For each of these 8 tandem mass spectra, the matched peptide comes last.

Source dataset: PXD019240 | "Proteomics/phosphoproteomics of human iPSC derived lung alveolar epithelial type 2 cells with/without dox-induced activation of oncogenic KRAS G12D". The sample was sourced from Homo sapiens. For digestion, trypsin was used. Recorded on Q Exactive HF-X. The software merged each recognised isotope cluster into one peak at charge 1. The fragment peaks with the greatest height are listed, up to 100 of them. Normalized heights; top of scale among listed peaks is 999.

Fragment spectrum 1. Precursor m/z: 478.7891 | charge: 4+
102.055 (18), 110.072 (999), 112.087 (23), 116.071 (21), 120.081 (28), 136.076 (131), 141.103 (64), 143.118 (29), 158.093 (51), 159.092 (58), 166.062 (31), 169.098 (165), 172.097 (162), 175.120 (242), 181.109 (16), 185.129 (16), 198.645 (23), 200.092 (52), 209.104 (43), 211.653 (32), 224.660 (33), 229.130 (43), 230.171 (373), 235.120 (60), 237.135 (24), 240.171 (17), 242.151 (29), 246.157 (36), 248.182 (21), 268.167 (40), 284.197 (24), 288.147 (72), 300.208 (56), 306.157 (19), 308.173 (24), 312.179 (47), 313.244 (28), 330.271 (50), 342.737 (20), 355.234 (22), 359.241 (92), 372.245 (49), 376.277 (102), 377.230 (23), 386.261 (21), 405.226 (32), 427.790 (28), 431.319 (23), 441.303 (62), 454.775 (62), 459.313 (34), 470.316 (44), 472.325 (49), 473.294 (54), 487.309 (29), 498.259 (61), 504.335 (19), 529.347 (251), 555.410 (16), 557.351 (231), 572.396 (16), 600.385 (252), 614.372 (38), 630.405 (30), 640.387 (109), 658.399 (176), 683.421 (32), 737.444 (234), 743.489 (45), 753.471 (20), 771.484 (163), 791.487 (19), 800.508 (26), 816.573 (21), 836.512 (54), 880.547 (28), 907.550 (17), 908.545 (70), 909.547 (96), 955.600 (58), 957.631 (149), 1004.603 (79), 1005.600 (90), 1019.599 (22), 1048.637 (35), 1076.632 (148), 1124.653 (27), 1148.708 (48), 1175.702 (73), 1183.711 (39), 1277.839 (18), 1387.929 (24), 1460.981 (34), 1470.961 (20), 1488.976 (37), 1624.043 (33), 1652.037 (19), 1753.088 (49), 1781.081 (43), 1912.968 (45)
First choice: (+229.16)-VK(+100.02)TLHPAVHAGILAR
Match probability: 0.90
Matched intensity: 66%; Measured neutral mass: 1911.127 Da
Peak annotations: 110.072 -> immonium H, 230.171 -> tag ion, 600.385 -> y6, 529.347 -> y5, 175.120 -> y1, 737.444 -> y7, 557.351 -> b2, 658.399 -> b3, 169.098 -> int(PA), 771.484 -> b4, 1076.632 -> b7, 640.387 -> b3-H2O, 359.241 -> y3, 1005.600 -> b6, 1004.603 -> y10, 1175.702 -> b8, 908.545 -> b5, 141.103 -> int(PA-CO), 454.775 -> b5²⁺, 235.120 -> int(HP), 836.512 -> y8, 158.093 -> y1-NH3, 472.325 -> y4, 743.489 -> a4, 209.104 -> int(HA), 229.130 -> y2-NH3, 268.167 -> int(PAV), 246.157 -> y2, 1048.637 -> a7, 405.226 -> int(HPAV), 630.405 -> a3, 242.151 -> int(AGI), 880.547 -> a5, 237.135 -> int(VH), 284.197 -> int(GIL), 308.173 -> int(AVH), 112.087 -> immonium R-NH3, 355.234 -> int(AGIL), 753.471 -> b4-H2O, 306.157 -> int(HPA), 907.550 -> y9, 185.129 -> int(LA), 181.109 -> int(HA-CO)

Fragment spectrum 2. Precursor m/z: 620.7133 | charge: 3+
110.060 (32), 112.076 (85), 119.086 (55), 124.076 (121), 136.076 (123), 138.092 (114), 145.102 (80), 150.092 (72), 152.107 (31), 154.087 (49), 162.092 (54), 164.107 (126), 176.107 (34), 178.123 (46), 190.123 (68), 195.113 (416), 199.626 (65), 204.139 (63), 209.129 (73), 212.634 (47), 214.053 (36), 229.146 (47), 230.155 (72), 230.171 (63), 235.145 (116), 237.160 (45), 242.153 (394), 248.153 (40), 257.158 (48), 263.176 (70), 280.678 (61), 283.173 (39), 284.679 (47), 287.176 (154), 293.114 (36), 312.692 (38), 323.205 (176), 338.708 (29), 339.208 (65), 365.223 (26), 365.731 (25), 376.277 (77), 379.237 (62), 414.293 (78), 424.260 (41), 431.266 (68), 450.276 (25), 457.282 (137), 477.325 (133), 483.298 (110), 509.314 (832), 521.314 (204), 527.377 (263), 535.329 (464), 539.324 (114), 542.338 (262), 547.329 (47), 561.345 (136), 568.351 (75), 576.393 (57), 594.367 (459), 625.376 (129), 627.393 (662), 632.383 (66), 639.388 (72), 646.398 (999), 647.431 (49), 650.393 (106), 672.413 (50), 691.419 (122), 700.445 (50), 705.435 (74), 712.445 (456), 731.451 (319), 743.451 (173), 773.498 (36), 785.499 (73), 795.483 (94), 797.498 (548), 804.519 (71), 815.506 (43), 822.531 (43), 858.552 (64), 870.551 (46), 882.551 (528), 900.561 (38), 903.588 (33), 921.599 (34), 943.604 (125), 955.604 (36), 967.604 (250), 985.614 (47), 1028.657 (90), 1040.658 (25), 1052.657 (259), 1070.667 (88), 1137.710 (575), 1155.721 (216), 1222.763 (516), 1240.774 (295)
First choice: (+229.16)-LALPPTVYEAVTK(+229.16)
Match probability: 0.90
Matched intensity: 7%; Measured neutral mass: 1859.118 Da
Peak annotations: 527.377 -> b3, 477.325 -> y2, 136.076 -> immonium Y, 414.293 -> b2, 376.277 -> y1, 804.519 -> b6-H2O, 230.171 -> tag ion, 576.393 -> y3, 647.431 -> y4, 822.531 -> b6, 921.599 -> b7, 903.588 -> b7-H2O

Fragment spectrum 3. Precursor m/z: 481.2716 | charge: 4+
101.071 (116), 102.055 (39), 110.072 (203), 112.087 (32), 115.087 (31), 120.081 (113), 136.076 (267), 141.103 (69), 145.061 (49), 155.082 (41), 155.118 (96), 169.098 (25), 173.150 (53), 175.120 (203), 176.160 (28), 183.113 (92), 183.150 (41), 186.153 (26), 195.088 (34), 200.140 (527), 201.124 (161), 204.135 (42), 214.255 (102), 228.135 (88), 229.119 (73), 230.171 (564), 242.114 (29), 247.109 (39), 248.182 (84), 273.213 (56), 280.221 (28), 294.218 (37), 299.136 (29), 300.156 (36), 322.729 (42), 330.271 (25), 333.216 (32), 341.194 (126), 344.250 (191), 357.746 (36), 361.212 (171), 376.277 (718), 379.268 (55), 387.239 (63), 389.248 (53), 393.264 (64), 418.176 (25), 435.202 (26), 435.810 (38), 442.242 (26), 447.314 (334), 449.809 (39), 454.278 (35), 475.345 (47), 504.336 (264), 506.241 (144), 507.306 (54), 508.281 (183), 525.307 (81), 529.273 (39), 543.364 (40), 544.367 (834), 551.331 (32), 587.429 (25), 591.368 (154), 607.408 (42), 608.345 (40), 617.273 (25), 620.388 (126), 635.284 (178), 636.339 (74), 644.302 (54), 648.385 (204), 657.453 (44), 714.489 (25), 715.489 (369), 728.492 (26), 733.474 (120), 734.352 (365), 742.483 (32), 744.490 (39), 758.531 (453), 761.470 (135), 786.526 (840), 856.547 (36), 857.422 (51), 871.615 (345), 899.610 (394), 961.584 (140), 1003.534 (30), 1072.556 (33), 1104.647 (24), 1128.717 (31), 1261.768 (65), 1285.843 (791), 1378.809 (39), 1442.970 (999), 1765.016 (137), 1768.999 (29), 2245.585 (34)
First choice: LPSRPPLPGSGGSQSGAK(+229.16)
Match probability: 0.85
Matched intensity: 21%; Measured neutral mass: 1921.057 Da
Peak annotations: 376.277 -> y1, 230.171 -> tag ion, 447.314 -> y2, 504.336 -> y3, 648.385 -> b6, 591.368 -> y4, 761.470 -> b7, 620.388 -> a6, 733.474 -> a7, 101.071 -> immonium Q, 183.150 -> a2, 454.278 -> b4, 112.087 -> immonium R-NH3, 551.331 -> b5

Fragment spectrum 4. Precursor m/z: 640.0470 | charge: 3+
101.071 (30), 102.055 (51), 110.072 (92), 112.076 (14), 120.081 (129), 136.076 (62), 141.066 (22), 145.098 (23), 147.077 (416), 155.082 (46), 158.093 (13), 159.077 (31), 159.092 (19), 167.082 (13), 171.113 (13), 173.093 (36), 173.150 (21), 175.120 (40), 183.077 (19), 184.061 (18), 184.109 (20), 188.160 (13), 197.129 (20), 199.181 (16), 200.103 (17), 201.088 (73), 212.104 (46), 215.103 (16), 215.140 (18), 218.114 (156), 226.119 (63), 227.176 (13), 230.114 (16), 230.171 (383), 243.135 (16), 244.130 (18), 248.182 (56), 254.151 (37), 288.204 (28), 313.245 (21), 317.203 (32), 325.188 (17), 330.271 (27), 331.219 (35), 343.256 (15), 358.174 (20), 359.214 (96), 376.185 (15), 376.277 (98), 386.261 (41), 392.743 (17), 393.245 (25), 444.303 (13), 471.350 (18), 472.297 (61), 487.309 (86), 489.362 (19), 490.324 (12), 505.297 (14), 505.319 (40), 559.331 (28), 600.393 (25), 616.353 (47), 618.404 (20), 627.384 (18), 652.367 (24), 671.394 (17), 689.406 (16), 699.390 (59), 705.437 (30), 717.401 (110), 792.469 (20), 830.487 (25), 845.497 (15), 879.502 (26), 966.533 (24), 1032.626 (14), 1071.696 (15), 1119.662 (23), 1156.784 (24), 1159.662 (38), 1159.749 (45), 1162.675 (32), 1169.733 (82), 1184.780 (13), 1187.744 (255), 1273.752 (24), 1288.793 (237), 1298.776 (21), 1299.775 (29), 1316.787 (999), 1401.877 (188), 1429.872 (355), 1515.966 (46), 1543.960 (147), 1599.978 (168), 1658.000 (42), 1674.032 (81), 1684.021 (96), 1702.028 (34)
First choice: (+229.16)-ELSGTIK(+229.16)EILGTAQ
Match probability: 0.99
Matched intensity: 70%; Measured neutral mass: 1917.119 Da
Peak annotations: 1316.787 -> b8, 147.077 -> y1, 230.171 -> tag ion, 1429.872 -> b9, 1187.744 -> b7, 1288.793 -> a8, 1401.877 -> a9, 1599.978 -> b11, 218.114 -> y2, 717.401 -> b5, 359.214 -> b1, 487.309 -> int(K(+229.16)E), 1169.733 -> b7-H2O, 201.088 -> y2-NH3, 472.297 -> b2, 699.390 -> b5-H2O, 102.055 -> immonium E, 616.353 -> b4, 212.104 -> int(GTA-H2O), 155.082 -> int(TA-H2O), 1159.749 -> a7, 173.093 -> int(TA), 331.219 -> a1, 159.077 -> int(GT), 101.071 -> immonium Q, 1299.775 -> b8-H2O+i, 559.331 -> b3, 830.487 -> b6, 600.393 -> int(IK(+229.16)E), 145.098 -> int(TA-CO), 141.066 -> int(GT-H2O), 1298.776 -> b8-H2O, 358.174 -> y4-H2O, 197.129 -> int(TI-H2O), 471.350 -> int(IK(+229.16)), 215.140 -> int(TI), 200.103 -> y2-H2O, 243.135 -> int(EI), 230.114 -> int(GTA), 199.181 -> int(IL-CO), 689.406 -> a5, 376.185 -> y4, 171.113 -> int(LG), 227.176 -> int(IL), 444.303 -> a2

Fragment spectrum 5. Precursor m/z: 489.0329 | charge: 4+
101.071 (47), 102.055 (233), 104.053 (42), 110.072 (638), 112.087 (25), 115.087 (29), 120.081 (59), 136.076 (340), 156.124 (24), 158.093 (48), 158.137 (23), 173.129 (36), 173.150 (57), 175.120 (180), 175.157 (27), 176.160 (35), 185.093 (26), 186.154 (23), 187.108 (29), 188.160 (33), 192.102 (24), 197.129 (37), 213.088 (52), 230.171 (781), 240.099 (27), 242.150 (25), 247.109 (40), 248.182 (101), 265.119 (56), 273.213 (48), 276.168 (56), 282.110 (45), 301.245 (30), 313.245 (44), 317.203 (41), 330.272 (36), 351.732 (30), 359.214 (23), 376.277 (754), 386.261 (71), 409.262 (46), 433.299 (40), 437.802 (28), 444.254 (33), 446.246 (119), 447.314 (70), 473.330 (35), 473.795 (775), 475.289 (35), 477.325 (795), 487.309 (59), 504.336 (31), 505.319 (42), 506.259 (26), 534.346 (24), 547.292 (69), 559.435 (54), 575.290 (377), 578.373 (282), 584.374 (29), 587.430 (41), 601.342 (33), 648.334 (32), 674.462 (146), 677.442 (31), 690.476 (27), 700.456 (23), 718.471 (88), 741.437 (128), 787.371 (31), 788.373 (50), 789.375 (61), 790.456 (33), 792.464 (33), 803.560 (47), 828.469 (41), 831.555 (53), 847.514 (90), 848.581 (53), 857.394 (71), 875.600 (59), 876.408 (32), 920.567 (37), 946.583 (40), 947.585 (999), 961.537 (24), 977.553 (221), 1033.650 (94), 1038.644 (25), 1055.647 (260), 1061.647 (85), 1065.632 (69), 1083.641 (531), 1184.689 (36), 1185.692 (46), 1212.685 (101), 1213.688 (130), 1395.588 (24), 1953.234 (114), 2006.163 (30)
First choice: (+229.16)-K(+229.16)MLDHEYTTK(+229.16)
Match probability: 0.99
Matched intensity: 57%; Measured neutral mass: 1952.102 Da
Peak annotations: 477.325 -> y2, 230.171 -> tag ion, 473.795 -> b4²⁺, 376.277 -> y1, 110.072 -> immonium H, 1083.641 -> b5, 136.076 -> immonium Y, 578.373 -> y3, 1055.647 -> a5, 102.055 -> immonium E, 1213.688 -> b6+i, 741.437 -> y4, 1212.685 -> b6, 718.471 -> b2, 1065.632 -> b5-H2O, 265.119 -> int(YT), 559.435 -> a1, 831.555 -> b3, 803.560 -> a3, 1185.692 -> a6+i, 104.053 -> immonium M, 587.430 -> b1, 247.109 -> int(YT-H2O), 946.583 -> b4, 1184.689 -> a6, 690.476 -> a2, 700.456 -> b2-H2O

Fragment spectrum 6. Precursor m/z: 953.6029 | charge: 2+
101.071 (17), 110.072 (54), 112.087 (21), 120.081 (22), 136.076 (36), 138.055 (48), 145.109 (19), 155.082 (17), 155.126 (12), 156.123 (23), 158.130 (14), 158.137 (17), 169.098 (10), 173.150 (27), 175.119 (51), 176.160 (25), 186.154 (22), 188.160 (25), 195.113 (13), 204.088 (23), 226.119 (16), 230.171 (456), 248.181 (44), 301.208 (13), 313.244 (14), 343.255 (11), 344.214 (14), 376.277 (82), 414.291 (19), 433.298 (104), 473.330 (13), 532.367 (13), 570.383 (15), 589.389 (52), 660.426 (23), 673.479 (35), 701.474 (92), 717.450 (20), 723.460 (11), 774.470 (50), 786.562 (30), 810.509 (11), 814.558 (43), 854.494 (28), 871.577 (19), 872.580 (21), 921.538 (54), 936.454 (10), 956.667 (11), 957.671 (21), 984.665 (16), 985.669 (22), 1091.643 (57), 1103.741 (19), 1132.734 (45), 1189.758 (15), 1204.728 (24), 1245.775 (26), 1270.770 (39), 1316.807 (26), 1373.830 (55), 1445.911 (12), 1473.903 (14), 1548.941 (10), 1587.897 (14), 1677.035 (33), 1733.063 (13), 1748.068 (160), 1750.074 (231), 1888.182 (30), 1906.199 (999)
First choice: (+229.16)-GGK(+229.16)IGLFGGAGVGK(+229.16) as its M+1 isotope
Match probability: 0.99
Matched intensity: 37%; Measured neutral mass: 1905.191 Da (M+1 peak)
Peak annotations: 230.171 -> tag ion, 433.298 -> y2, 701.474 -> b3, 376.277 -> y1, 1091.643 -> y10, 1373.830 -> b11, 921.538 -> y8, 589.389 -> y4, 774.470 -> y7, 814.558 -> b4, 673.479 -> a3, 786.562 -> a4, 1245.775 -> b9, 1316.807 -> b10, 1204.728 -> y11, 660.426 -> y5, 985.669 -> b6+i, 120.081 -> immonium F, 957.671 -> a6+i, 872.580 -> b5+i, 717.450 -> y6, 871.577 -> b5, 984.665 -> b6, 344.214 -> b2, 532.367 -> y3, 956.667 -> a6

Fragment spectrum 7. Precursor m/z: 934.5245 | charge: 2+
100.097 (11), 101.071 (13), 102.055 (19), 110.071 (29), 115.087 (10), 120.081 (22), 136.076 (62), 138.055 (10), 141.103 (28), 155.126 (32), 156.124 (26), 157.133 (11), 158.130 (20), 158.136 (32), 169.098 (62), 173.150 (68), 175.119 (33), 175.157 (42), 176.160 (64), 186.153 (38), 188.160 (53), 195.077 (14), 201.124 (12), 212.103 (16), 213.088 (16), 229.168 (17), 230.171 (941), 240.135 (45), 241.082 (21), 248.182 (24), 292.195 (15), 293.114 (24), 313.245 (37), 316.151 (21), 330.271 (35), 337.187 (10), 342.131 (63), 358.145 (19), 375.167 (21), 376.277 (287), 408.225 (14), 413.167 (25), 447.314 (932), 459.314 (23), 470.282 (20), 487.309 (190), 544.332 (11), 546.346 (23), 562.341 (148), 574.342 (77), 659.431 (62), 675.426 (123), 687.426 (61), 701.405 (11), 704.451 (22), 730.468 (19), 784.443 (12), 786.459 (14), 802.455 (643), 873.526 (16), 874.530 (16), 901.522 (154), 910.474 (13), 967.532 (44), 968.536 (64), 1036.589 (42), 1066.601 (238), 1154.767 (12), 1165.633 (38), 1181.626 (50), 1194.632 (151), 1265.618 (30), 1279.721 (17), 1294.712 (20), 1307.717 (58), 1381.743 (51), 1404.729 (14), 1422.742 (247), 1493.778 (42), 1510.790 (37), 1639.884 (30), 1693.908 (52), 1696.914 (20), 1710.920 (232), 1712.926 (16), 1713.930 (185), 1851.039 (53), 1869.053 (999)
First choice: K(+229.16)ESLDVYELDAK(+229.16)
Match probability: 0.90
Next best: (+229.16)-KESLDVYELDAK(+229.16) (confidence 0.05)
Same sequence; the site is what is uncertain.
Matched intensity: 57%; Measured neutral mass: 1867.034 Da
Peak annotations for the first candidate: 230.171 -> tag ion, 447.314 -> y2, 802.455 -> b5, 376.277 -> y1, 1066.601 -> y7, 487.309 -> b2, 901.522 -> b6, 562.341 -> y3, 675.426 -> y4, 574.342 -> b3, 659.431 -> a4, 136.076 -> immonium Y, 687.426 -> b4, 1381.743 -> y10, 1181.626 -> y8, 967.532 -> y6, 1510.790 -> y11, 330.271 -> a1, 293.114 -> int(YE), 546.346 -> a3, 459.314 -> a2, 316.151 -> int(SLD), 1294.712 -> y9, 470.282 -> b2-NH3, 102.055 -> immonium E, 874.530 -> a6+i, 873.526 -> a6, 786.459 -> y5-H2O, 784.443 -> b5-H2O, 201.124 -> int(SL), 544.332 -> y3-H2O

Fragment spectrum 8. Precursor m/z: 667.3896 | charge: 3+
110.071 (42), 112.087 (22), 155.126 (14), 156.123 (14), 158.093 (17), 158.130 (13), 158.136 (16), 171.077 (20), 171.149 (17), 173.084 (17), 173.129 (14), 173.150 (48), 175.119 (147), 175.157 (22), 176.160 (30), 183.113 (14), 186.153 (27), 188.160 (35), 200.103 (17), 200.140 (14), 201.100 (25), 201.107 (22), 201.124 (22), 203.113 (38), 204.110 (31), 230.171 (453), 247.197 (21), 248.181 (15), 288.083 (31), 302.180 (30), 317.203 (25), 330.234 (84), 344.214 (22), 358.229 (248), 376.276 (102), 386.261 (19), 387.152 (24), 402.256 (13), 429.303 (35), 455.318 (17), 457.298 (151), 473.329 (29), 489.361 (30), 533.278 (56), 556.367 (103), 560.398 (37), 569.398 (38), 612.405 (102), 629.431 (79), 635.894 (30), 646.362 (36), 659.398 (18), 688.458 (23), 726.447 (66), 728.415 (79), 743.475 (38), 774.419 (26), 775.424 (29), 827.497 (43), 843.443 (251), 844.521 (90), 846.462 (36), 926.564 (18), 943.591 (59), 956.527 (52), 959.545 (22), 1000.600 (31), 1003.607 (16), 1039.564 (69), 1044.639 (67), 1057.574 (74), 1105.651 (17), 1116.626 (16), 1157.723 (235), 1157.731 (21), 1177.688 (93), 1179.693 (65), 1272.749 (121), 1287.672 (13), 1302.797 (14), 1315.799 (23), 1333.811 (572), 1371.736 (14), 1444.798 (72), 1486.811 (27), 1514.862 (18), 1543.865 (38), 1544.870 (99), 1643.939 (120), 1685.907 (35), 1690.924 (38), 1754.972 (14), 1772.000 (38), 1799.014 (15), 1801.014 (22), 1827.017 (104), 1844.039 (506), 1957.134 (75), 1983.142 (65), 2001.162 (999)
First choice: (+229.16)-QVVGDDLTVTNPK(+229.16)R
Match probability: 0.99
Matched intensity: 40%; Measured neutral mass: 1999.147 Da
Peak annotations: 230.171 -> tag ion, 843.443 -> b6, 358.229 -> b1, 1157.723 -> y8, 457.298 -> b2, 175.119 -> y1, 1272.749 -> y9, 556.367 -> b3, 612.405 -> y3-NH3, 844.521 -> y5, 330.234 -> a1, 629.431 -> y3, 728.415 -> b5, 1057.574 -> b8, 1444.798 -> y11, 1039.564 -> b8-H2O, 1044.639 -> y7, 726.447 -> y4-NH3, 943.591 -> y6, 956.527 -> b7, 827.497 -> y5-NH3, 743.475 -> y4, 1543.865 -> y12, 429.303 -> a2, 288.083 -> int(GDD), 387.152 -> int(VGDD), 112.087 -> immonium R-NH3, 926.564 -> y6-NH3, 158.093 -> y1-NH3, 1371.736 -> b11